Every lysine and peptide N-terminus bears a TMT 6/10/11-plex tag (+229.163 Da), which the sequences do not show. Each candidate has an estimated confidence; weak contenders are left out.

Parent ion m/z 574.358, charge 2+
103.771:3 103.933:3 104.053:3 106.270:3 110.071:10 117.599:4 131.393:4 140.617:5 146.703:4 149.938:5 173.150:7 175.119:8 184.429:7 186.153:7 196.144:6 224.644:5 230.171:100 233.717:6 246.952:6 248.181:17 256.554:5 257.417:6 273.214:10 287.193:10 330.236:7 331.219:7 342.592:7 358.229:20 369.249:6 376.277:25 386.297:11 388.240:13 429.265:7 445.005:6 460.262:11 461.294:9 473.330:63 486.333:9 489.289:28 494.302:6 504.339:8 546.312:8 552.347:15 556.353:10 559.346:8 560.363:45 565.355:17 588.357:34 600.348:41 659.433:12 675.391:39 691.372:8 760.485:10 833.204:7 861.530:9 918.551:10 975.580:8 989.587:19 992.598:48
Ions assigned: 376.277 -> y1 +K | 473.330 -> y2 +P | 560.363 -> y3 +S | 659.433 -> y4 +V | 760.485 -> y5 +T | 861.530 -> y6 +T | 287.193 -> b1 +G | 388.240 -> b2 +T | 489.289 -> b3 +T | 588.357 -> b4 +V | 675.391 -> b5 +S | 461.294 -> a3 | 565.355 -> parent-H2O++ | 230.171 -> cleaved tag
Candidates, best first:
1. GTTVSPK (99%)
Monoisotopic mass: 1146.7014 Da; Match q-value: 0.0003; Order not shown by the fragments: none

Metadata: Sampled organism(s): Canis lupus familiaris. Recorded for this sample: strain: MDCK-II. The proteins were cleaved with trypsin. Note that the instrument was Orbitrap Fusion Lumos.